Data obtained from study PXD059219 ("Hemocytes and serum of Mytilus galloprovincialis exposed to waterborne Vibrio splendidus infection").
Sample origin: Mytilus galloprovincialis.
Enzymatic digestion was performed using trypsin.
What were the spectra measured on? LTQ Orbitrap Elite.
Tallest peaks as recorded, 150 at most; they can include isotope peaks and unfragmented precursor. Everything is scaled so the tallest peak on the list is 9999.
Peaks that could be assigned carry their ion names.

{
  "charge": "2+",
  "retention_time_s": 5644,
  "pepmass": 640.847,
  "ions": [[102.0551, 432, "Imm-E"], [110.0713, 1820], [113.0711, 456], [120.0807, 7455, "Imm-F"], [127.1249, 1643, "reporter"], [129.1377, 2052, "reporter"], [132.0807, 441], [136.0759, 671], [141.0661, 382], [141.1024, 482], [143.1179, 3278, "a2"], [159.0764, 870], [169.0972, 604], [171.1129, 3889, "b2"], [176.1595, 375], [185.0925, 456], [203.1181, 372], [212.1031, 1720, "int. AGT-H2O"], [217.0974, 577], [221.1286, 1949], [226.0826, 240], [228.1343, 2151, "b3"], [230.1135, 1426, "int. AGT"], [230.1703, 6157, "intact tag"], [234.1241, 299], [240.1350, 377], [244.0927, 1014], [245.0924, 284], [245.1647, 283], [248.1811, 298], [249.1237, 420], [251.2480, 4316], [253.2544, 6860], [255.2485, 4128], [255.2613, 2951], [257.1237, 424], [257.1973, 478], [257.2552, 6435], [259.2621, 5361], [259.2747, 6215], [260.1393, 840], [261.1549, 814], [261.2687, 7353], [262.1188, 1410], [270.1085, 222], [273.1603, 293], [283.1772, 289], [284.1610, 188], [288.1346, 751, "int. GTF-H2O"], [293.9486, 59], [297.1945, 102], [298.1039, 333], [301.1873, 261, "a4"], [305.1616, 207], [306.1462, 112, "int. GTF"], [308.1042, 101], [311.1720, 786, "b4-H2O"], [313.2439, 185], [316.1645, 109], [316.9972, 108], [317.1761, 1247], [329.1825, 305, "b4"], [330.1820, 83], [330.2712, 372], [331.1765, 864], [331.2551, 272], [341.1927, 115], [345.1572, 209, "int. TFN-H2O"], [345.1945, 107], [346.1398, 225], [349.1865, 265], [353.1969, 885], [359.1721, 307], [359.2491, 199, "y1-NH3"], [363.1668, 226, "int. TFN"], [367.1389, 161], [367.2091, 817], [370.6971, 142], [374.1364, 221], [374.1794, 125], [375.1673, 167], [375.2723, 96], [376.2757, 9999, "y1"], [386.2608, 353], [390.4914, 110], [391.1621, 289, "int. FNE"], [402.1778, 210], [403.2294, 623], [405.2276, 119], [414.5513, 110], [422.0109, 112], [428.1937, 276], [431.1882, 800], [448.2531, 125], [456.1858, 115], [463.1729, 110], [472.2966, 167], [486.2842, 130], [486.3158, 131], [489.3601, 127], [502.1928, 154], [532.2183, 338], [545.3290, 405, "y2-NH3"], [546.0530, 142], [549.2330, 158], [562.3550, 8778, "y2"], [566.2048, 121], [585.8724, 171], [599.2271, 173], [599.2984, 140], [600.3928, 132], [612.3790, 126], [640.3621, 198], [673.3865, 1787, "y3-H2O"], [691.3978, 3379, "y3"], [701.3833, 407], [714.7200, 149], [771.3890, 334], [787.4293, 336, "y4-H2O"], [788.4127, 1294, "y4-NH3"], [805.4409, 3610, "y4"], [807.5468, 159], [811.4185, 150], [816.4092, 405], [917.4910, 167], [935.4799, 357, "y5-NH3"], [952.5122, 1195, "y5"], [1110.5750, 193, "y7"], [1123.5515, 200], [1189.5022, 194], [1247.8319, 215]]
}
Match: VAGTFNEWK[+229.1629]
Reliability: 0.99
Modified residues: a TMT 6/10/11-plex tag on K9; Formula: C57[13C]4H90N13[15N]O16; Calculated mass: 1279.6764 Da; Backbone bonds with an ion: 7 of 8; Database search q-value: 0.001; Protein's organism: Mytilus galloprovincialis; Order not shown by the fragments: V1-A2